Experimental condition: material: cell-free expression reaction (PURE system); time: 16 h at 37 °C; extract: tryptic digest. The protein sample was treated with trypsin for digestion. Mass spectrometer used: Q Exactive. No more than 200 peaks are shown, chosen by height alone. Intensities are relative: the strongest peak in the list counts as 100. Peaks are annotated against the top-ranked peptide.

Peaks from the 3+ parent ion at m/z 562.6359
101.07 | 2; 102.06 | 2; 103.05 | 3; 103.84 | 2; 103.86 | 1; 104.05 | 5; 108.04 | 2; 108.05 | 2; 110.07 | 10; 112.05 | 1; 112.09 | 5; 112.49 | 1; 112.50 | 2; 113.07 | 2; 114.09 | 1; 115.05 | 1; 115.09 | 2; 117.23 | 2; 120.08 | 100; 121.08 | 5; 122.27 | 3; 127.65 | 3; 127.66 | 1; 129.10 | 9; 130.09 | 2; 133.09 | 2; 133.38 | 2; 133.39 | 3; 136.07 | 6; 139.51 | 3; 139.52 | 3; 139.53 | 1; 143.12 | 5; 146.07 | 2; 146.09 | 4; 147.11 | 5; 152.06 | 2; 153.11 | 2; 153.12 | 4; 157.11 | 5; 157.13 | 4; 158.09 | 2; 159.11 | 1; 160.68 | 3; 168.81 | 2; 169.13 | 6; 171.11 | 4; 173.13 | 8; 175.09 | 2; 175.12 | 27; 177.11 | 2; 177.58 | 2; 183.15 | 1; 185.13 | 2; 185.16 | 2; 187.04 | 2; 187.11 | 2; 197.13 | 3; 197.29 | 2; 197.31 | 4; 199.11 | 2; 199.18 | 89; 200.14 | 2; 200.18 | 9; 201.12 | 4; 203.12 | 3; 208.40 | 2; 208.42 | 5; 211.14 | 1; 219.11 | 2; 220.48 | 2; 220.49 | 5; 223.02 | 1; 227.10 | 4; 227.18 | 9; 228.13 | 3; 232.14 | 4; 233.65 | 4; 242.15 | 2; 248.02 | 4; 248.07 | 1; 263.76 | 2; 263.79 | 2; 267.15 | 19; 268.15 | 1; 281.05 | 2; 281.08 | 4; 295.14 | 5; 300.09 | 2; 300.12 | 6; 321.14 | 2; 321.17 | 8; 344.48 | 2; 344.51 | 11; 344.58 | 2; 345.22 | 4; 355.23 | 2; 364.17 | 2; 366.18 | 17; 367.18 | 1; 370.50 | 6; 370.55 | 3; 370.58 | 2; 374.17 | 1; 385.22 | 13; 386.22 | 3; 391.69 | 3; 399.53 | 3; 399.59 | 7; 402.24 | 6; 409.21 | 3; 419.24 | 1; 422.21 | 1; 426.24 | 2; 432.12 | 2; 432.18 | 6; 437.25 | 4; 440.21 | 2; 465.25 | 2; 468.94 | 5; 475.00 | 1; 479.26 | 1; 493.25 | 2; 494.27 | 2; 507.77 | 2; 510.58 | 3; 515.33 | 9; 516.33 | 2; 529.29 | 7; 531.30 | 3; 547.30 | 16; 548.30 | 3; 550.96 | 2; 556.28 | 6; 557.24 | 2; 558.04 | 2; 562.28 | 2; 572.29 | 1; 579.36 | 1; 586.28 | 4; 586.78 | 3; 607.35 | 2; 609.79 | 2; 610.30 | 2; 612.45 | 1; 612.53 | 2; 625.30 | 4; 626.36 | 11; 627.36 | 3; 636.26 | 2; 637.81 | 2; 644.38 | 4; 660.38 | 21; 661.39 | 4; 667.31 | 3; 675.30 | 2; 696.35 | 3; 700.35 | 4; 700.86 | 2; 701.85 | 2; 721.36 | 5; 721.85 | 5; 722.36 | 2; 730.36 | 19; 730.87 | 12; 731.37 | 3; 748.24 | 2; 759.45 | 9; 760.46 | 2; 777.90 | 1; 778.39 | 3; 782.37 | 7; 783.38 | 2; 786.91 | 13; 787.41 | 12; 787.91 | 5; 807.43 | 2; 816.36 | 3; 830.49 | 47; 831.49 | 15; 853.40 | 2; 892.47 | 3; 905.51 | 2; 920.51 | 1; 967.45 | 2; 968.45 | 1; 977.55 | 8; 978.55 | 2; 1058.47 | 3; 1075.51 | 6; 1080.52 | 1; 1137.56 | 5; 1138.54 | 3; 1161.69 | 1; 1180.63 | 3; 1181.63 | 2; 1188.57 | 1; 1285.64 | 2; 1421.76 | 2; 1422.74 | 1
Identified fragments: none made
Putative peptide: no confident match
Observed mass: 1684.886 Da